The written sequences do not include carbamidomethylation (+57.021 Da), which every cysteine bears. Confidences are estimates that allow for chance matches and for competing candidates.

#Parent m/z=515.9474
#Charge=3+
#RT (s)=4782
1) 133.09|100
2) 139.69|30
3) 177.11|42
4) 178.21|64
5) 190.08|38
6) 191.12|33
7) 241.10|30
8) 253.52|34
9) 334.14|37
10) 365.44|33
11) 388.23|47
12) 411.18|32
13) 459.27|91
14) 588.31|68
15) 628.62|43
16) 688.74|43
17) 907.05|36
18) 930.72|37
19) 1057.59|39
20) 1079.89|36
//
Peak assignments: a_2 at 191.12, b_3 at 334.14, y_4 at 388.23, y_5 at 459.27, y_6 at 588.31
Top candidate: AFDALVEIVEAAAAR
P(correct): 90%
PTMs: none | Molecular formula: C69H112N18O22 | Calculated mass: 1544.8199 Da | Protein match: Esterase/lipase lipF (lipU, I7GDU0) | Location: 249-263 | Species: Mycolicibacterium smegmatis

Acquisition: The sample derives from Mycolicibacterium smegmatis. Conditions of this sample: material: cells; genotype: wild type (untagged); time: stationary phase (24 h); medium: Middlebrook 7H9 with 0.2% glycerol and 0.05% Tween 80; extract: anti-FLAG immunoprecipitation eluate. The enzyme used for digestion was trypsin. Fragmentation was carried out by HCD, with Orbitrap Fusion Lumos as the instrument.